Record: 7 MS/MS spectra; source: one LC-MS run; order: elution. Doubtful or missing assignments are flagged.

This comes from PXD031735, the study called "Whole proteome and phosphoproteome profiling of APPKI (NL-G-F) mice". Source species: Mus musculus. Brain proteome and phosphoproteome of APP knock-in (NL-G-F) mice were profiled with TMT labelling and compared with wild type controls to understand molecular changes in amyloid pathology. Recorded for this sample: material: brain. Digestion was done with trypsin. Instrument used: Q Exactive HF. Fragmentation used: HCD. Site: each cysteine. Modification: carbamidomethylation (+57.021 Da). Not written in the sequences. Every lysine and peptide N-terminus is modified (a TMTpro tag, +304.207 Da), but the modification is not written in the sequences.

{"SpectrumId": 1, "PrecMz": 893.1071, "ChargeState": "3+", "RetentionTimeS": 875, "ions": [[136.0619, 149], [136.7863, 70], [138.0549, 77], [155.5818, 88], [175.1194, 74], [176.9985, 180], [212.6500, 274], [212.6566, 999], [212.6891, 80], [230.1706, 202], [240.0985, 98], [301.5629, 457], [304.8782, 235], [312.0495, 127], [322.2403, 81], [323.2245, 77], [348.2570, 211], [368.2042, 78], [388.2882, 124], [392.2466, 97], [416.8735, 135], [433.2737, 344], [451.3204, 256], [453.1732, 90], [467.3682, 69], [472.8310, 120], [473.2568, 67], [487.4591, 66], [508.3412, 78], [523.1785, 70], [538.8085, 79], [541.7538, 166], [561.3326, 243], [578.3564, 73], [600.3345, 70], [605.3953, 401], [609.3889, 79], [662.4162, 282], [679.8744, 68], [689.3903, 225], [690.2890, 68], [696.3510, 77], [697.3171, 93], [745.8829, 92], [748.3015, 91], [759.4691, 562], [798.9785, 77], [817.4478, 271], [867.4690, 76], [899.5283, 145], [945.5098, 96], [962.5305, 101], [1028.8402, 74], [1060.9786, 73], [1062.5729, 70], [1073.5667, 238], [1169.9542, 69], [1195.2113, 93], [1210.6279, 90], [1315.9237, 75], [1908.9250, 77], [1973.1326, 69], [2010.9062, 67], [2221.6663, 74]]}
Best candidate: QQQQQQHPGGSGDAS[Phospho]PGPGK (95%)
Matched intensity: 34%
Bond coverage: 12 of 19
Protein's organism: Mus musculus
Peak annotations:
* 451.3204 = y(1)
* 508.3412 = y(2)
* 605.3953 = y(3)
* 662.4162 = y(4)
* 759.4691 = y(5)
* 433.2737 = b(1)
* 561.3326 = b(2)
* 689.3903 = b(3)
* 817.4478 = b(4)
* 945.5098 = b(5)
* 1073.5667 = b(6)
* 1210.6279 = b(7)
* 899.5283 = y(7)-H3PO4

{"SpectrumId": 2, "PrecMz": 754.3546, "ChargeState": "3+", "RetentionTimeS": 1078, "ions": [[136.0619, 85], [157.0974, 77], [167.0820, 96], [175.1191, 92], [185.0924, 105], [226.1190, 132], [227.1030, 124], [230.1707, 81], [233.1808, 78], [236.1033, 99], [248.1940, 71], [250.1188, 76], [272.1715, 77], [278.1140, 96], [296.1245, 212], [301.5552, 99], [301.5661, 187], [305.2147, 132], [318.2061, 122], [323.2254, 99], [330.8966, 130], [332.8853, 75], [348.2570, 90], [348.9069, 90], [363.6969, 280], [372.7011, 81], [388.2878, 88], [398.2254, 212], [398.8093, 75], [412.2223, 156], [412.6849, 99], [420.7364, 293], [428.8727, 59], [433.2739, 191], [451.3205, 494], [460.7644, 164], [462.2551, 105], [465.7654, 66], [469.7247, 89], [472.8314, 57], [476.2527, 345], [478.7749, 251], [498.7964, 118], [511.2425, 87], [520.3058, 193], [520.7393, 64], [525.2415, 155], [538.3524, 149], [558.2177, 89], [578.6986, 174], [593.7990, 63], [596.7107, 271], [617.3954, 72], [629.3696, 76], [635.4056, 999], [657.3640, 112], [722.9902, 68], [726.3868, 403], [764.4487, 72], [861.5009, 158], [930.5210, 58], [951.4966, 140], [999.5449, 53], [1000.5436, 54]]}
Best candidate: QSHS[Phospho]PQPSS[Phospho]PEPSK (95%)
Matched intensity: 54%
Bond coverage: 10 of 13
Protein's organism: Mus musculus
Peak annotations:
* 451.3205 = y(1)
* 538.3524 = y(2)
* 635.4056 = y(3)
* 318.2061 = y(3)++
* 764.4487 = y(4)
* 861.5009 = y(5)
* 433.2739 = b(1)
* 520.3058 = b(2)
* 657.3640 = b(3)
* 412.6849 = b(4)++
* 525.2415 = b(6)++
* 617.3954 = y(3)-H2O
* 930.5210 = y(6)-H3PO4
* 465.7654 = y(6)-H3PO4++
* 726.3868 = b(4)-H3PO4
* 363.6969 = b(4)-H3PO4++
* 412.2223 = b(5)-H3PO4++
* 951.4966 = b(6)-H3PO4
* 476.2527 = b(6)-H3PO4++
* 629.3696 = a(3)
* 157.0974 = int PS-CO
* 167.0820 = int PS-H2O
* 185.0924 = int PS
* 226.1190 = int PQ
* 227.1030 = int PE
* 305.2147 = cleaved tag

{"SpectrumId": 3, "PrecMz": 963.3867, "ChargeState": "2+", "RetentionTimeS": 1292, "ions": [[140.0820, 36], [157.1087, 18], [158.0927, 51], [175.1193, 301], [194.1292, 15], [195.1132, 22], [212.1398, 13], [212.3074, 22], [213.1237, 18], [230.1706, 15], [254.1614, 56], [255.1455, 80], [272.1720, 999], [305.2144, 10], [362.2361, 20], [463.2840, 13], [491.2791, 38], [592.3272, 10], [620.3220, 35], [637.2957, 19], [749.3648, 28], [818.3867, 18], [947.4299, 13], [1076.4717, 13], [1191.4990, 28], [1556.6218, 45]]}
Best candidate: GEEES[Phospho]EEDSYDPR (99%)
Matched intensity: 93%
Bond coverage: 7 of 12
Protein's organism: Mus musculus
Peak annotations:
* 175.1193 = y(1)
* 272.1720 = y(2)
* 637.2957 = y(5)
* 362.2361 = b(1)
* 491.2791 = b(2)
* 620.3220 = b(3)
* 749.3648 = b(4)
* 157.1087 = y(1)-H2O
* 158.0927 = y(1)-NH3
* 254.1614 = y(2)-H2O
* 255.1455 = y(2)-NH3
* 818.3867 = b(5)-H3PO4
* 947.4299 = b(6)-H3PO4
* 1076.4717 = b(7)-H3PO4
* 1191.4990 = b(8)-H3PO4
* 1556.6218 = b(11)-H3PO4
* 463.2840 = a(2)
* 592.3272 = a(3)
* 305.2144 = cleaved tag

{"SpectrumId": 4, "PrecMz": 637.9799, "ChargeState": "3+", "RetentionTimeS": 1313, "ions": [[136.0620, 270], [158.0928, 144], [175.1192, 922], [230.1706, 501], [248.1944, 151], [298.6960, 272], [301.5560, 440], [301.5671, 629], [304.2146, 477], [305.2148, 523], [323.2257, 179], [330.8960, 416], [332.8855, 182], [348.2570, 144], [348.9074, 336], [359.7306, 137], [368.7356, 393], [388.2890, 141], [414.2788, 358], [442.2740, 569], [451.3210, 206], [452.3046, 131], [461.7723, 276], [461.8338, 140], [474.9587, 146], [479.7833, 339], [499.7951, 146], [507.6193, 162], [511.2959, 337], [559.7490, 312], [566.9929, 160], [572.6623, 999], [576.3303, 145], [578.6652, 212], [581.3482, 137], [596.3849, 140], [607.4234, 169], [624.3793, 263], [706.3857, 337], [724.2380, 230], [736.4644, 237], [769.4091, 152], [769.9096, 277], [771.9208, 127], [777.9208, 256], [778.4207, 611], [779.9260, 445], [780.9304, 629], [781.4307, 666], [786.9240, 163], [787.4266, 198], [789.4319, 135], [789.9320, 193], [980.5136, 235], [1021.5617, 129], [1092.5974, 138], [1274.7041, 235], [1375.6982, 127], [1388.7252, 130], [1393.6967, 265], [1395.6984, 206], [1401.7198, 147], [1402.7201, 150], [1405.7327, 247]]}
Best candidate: HS[Phospho]LAST[Phospho]DEKR (50%); HS[Phospho]LAS[Phospho]TDEKR (45%)
Protein's organism: Mus musculus
Peak annotations for the first candidate:
* 175.1192 = y(1)
* 607.4234 = y(2)
* 304.2146 = y(2)++
* 736.4644 = y(3)
* 368.7356 = y(3)++
* 442.2740 = b(1)
* 158.0928 = y(1)-NH3
* 359.7306 = y(3)-H2O++
* 1021.5617 = y(6)-H3PO4
* 1092.5974 = y(7)-H3PO4
* 511.2959 = b(2)-H3PO4
* 624.3793 = b(3)-H3PO4
* 414.2788 = a(1)
* 305.2148 = cleaved tag

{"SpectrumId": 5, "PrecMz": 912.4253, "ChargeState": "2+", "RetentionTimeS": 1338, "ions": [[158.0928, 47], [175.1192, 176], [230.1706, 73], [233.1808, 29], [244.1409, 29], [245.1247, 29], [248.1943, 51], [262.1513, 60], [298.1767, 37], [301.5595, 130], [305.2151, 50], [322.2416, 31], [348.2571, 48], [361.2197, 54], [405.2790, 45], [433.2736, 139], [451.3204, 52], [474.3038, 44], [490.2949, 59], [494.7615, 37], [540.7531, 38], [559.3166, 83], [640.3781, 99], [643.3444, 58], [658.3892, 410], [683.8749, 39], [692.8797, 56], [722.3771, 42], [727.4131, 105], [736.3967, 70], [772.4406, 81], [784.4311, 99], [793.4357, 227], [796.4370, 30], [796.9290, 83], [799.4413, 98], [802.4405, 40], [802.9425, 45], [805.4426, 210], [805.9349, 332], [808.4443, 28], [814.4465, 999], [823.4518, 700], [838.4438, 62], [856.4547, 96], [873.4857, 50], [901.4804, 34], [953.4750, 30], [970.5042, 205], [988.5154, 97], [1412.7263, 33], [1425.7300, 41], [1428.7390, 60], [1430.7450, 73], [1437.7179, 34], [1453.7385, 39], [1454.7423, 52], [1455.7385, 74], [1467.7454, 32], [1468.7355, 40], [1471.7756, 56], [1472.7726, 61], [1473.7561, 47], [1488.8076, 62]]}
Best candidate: QGS[Phospho]GRES[Phospho]PSLVSR (55%); QGS[Phospho]GRESPS[Phospho]LVSR (45%)
Protein's organism: Mus musculus
Peak annotations for the first candidate:
* 175.1192 = y(1)
* 262.1513 = y(2)
* 361.2197 = y(3)
* 474.3038 = y(4)
* 658.3892 = y(6)
* 433.2736 = b(1)
* 490.2949 = b(2)
* 158.0928 = y(1)-NH3
* 244.1409 = y(2)-H2O
* 245.1247 = y(2)-NH3
* 640.3781 = y(6)-H2O
* 727.4131 = y(7)-H3PO4
* 856.4547 = y(8)-H3PO4
* 559.3166 = b(3)-H3PO4
* 772.4406 = b(5)-H3PO4
* 901.4804 = b(6)-H3PO4
* 405.2790 = a(1)
* 298.1767 = int PSL
* 305.2151 = cleaved tag

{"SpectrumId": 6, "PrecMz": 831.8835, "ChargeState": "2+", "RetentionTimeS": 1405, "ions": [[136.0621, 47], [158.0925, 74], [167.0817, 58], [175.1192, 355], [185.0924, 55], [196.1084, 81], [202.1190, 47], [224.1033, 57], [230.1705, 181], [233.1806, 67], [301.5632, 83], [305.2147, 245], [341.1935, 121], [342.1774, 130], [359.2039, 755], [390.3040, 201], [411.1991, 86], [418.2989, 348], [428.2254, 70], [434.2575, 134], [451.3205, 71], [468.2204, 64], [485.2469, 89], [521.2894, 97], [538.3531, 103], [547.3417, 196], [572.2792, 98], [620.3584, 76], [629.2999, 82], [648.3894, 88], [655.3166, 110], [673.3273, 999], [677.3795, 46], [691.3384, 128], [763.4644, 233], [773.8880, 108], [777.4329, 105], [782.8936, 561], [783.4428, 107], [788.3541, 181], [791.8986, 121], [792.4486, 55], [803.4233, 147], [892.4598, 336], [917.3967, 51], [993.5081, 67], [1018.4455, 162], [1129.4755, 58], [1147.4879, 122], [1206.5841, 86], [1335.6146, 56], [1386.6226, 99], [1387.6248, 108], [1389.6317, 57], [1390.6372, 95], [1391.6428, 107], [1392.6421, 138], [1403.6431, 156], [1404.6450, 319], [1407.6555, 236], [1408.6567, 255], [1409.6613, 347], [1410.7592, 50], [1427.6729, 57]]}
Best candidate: LETEDTSGS[Phospho]PSR (99%)
Matched intensity: 55%
Bond coverage: 8 of 11
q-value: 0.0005
Protein's organism: Mus musculus
Peak annotations:
* 175.1192 = y(1)
* 359.2039 = y(3)
* 418.2989 = b(1)
* 547.3417 = b(2)
* 648.3894 = b(3)
* 777.4329 = b(4)
* 892.4598 = b(5)
* 993.5081 = b(6)
* 158.0925 = y(1)-NH3
* 341.1935 = y(3)-H2O
* 342.1774 = y(3)-NH3
* 428.2254 = y(4)-H3PO4
* 485.2469 = y(5)-H3PO4
* 572.2792 = y(6)-H3PO4
* 673.3273 = y(7)-H3PO4
* 788.3541 = y(8)-H3PO4
* 917.3967 = y(9)-H3PO4
* 1018.4455 = y(10)-H3PO4
* 1147.4879 = y(11)-H3PO4
* 1206.5841 = b(9)-H3PO4
* 390.3040 = a(1)
* 782.8936 = parent-H3PO4++
* 167.0817 = int PS-H2O
* 185.0924 = int PS
* 305.2147 = cleaved tag

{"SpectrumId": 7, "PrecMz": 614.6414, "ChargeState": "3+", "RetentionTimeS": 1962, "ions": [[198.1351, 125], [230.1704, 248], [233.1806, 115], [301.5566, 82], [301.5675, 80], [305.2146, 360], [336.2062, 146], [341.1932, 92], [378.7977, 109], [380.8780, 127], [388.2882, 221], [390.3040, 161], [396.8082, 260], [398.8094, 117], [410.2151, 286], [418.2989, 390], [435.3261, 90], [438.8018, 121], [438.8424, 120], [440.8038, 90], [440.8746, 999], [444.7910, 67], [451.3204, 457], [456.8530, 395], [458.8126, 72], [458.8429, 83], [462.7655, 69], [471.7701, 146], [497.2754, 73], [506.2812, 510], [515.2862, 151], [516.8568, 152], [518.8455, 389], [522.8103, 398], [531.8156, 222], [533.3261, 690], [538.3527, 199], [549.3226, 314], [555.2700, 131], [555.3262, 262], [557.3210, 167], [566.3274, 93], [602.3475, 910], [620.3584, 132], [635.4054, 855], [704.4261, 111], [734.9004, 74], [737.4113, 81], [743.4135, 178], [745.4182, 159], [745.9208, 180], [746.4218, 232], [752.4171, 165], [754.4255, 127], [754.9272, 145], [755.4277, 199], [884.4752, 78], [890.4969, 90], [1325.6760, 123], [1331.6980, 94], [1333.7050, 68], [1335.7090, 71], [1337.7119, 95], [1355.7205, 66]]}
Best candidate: LDS[Phospho]PSRS[Phospho]PSK (85%); LDSPS[Phospho]RS[Phospho]PSK (10%)
Matched intensity: 36%
Bond coverage: 5 of 9
Protein's organism: Mus musculus
Peak annotations for the first candidate:
* 451.3204 = y(1)
* 538.3527 = y(2)
* 635.4054 = y(3)
* 418.2989 = b(1)
* 533.3261 = b(2)
* 704.4261 = y(4)-H3PO4
* 522.8103 = y(7)-H3PO4++
* 602.3475 = b(3)-H3PO4
* 471.7701 = b(6)-H3PO4++
* 555.2700 = b(7)-H3PO4++
* 390.3040 = a(1)
* 341.1932 = int PSR
* 305.2146 = cleaved tag